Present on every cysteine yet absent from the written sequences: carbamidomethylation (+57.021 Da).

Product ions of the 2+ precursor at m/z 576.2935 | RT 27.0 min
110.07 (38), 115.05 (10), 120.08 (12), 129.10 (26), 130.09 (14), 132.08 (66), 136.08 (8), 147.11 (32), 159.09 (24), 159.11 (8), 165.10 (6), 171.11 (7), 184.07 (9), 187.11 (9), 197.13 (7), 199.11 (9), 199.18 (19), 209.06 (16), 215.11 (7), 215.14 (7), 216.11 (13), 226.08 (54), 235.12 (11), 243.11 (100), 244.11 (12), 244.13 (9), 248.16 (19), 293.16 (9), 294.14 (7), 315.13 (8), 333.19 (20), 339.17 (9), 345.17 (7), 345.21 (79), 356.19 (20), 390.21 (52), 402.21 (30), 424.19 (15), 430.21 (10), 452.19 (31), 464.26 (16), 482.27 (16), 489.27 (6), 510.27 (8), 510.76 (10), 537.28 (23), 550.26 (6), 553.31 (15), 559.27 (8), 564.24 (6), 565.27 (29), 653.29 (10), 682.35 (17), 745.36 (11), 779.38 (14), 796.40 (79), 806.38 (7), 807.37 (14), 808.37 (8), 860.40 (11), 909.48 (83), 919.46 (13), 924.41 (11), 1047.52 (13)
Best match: NQHSEIPQAK
Match probability: 0.90
PTMs: none | Precursor error: -0.6 ppm | Matched intensity: 29% | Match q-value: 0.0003 | Residues whose order the peaks leave open: N1-Q2, H3-P7, Q8-A9
Assignments: 243.11 (b2); 909.48 (y8); 226.08 (b2-NH3); 110.07 (immonium H); 147.11 (y1); 129.10 (y1-H2O); 130.09 (y1-NH3); 510.76 (y9-NH3 2+); 510.27 (y9-H2O 2+); 215.11 (a2); 806.38 (b7)

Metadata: The material is from Saccharomyces cerevisiae. The sample: method: Orbitrap Fusion Lumos, C-terminal FLAG tag dataset. Proteins were cut into peptides with trypsin.